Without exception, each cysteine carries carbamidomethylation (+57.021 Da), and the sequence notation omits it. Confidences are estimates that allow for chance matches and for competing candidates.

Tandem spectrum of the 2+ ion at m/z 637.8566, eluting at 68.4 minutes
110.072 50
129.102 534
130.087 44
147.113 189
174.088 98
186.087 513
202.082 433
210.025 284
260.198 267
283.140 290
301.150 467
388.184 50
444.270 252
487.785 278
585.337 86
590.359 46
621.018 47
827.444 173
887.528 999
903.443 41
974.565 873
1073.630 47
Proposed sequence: NSVSPSISSLRK (good, 90%)
Modifications: none; Formula: C53H95N17O19; Explained intensity: 76%; Bond coverage: 5 of 11; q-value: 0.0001; Organism: Pseudomonas putida; Measured neutral mass: 1273.699 Da; Residues the ladder does not order: N1-S2, P5-I7, S8-R11
Ions assigned: 129.102 = y1-H2O | 130.087 = y1-NH3 | 147.113 = y1 | 174.088 = a2 | 202.082 = b2 | 283.140 = b3-H2O | 301.150 = b3 | 388.184 = b4 | 444.270 = y8^2 | 487.785 = y9^2 | 590.359 = y5 | 887.528 = y8 | 974.565 = y9 | 1073.630 = y10

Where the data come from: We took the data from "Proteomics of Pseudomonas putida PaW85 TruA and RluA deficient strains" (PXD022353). Sample organism: Pseudomonas putida KT2440. Conditions of this sample: strain: PaW85 (KT2440 isogenic); material: whole cells; genotype: wild type; medium: M9 glucose + casamino acids; time: mid-log phase. The digesting enzyme was trypsin. Instrument of acquisition: LTQ Orbitrap XL.